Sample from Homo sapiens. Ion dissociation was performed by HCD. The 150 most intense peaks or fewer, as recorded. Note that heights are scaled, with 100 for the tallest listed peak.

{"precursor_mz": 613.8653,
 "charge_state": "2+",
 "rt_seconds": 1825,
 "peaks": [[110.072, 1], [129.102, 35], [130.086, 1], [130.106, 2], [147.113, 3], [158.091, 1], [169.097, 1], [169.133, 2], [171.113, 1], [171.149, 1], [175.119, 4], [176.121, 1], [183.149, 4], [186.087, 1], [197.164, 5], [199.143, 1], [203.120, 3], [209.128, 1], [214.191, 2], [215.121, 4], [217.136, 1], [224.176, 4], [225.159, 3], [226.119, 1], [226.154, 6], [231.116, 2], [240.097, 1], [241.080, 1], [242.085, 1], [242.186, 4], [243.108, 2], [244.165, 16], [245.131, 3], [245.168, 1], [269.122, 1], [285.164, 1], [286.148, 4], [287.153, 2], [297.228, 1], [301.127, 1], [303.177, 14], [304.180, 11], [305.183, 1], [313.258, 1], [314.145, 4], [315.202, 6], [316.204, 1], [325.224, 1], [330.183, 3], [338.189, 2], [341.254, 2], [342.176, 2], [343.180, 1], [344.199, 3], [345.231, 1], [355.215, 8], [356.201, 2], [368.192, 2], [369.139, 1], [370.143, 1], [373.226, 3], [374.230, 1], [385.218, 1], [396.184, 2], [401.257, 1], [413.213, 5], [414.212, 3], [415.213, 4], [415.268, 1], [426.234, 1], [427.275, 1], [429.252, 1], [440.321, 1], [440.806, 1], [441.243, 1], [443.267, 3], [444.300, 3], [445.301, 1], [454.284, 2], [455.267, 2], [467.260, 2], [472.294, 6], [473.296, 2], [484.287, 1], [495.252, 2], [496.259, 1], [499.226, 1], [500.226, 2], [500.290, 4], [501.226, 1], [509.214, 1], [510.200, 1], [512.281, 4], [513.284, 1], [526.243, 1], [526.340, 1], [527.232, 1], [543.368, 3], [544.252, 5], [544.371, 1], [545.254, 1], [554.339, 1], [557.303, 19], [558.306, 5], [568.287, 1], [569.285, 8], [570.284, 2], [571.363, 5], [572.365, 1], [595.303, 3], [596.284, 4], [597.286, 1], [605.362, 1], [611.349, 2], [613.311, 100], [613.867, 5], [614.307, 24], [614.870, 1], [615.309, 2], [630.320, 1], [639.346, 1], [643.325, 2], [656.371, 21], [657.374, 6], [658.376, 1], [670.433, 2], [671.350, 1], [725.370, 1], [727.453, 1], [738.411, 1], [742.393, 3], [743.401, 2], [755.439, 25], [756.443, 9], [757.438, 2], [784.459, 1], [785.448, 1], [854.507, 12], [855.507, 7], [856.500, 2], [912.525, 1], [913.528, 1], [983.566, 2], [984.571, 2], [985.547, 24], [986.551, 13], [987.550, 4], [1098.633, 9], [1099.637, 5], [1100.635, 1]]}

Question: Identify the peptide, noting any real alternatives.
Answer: KLMVVVGGQAPK (confident, 99%)

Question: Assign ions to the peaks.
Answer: 129.10 -> y1-H2O, 130.09 -> y1-NH3, 130.11 -> y1-H2O isotope, 147.11 -> y1, 158.09 -> int. GQ-CO, 169.10 -> int. AP, 171.15 -> int. VV-CO, 186.09 -> int. GQ, 199.14 -> int. VV, 203.12 -> int. MV-CO, 214.19 -> a2, 217.14 -> int. LM-CO, 224.18 -> b2-H2O, 225.16 -> b2-NH3, 226.15 -> y2-H2O, 231.12 -> int. MV, 242.19 -> b2, 243.11 -> int. GGQ, 244.17 -> y2, 245.13 -> int. LM, 245.17 -> y2 isotope, 314.15 -> int. GGQA, 315.20 -> y3, 316.20 -> y3 isotope, 330.18 -> int. MVV, 342.18 -> int. VGGQ, 343.18 -> int. VGGQ isotope, 344.20 -> int. LMV, 345.23 -> a3, 355.22 -> b3-H2O, 356.20 -> b3-NH3, 373.23 -> b3, 374.23 -> b3 isotope, 426.23 -> y4-NH3, 429.25 -> int. MVVV, 443.27 -> int. LMVV, 444.30 -> a4, 445.30 -> a4 isotope, 454.28 -> b4-H2O, 455.27 -> b4-NH3, 472.29 -> b4, 473.30 -> b4 isotope, 543.37 -> a5, 544.37 -> a5 isotope, 554.34 -> b5-NH3, 557.30 -> y6, 558.31 -> y6 isotope, 571.36 -> b5, 572.37 -> b5 isotope, 613.87 -> precursor++, 639.35 -> y7-NH3, 656.37 -> y7, 657.37 -> y7 isotope, 658.38 -> y7 2nd isotope, 670.43 -> b6, 727.45 -> b7, 738.41 -> y8-NH3, 755.44 -> y8, 756.44 -> y8 isotope, 854.51 -> y9, 855.51 -> y9 isotope, 912.53 -> b9, 913.53 -> b9 isotope, 983.57 -> b10, 984.57 -> b10 isotope, 985.55 -> y10, 986.55 -> y10 isotope, 987.55 -> y10 2nd isotope, 1098.63 -> y11, 1099.64 -> y11 isotope, 1100.64 -> y11 2nd isotope

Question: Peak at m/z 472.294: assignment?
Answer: m/z 472.294: b4, the first 4 residues (KLMV), charge 1+.